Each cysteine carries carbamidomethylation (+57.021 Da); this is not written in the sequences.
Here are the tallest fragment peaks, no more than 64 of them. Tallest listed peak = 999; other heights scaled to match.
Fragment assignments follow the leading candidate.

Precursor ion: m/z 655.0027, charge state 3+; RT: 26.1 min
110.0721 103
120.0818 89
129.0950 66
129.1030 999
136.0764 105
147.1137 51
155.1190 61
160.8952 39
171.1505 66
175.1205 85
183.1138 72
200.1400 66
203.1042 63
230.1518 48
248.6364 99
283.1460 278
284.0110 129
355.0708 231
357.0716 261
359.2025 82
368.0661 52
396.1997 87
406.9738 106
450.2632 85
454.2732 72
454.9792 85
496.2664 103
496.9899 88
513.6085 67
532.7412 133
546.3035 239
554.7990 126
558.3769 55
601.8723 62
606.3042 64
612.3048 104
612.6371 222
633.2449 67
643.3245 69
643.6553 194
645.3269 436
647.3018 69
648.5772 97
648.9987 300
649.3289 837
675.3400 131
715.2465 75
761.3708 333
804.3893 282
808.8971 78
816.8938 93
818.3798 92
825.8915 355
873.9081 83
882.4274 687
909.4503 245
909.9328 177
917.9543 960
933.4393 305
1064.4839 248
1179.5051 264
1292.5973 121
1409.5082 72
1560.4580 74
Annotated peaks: 147.1137 y1, 546.3035 y4, 675.3400 y5, 804.3893 y6, 933.4393 y7, 1064.4839 y8, 532.7412 y8++, 1179.5051 y9, 1292.5973 y10, 761.3708 y12++, 825.8915 y13++, 882.4274 y14++, 917.9543 y15++, 612.3048 y15+++, 200.1400 b2, 450.2632 b8++, 129.1030 y1-H2O, 816.8938 y13-H2O++, 183.1138 b2-NH3, 648.9987 precursor-H2O+++, 649.3289 precursor-NH3+++, 230.1518 int. TK, 612.6371 y15+++ isotope
Candidates, best first:
* KALETKLDMEEEERNK	0.99
Chemical formula: C81H139N23O31S
Theoretical neutral mass: 1961.9728 Da
Protein's organism: Homo sapiens
Order not fixed by the main ion series: T5-K6, E13-N15

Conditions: Organism of origin: Homo sapiens. Cleavage enzyme: trypsin. Ion dissociation was performed by HCD.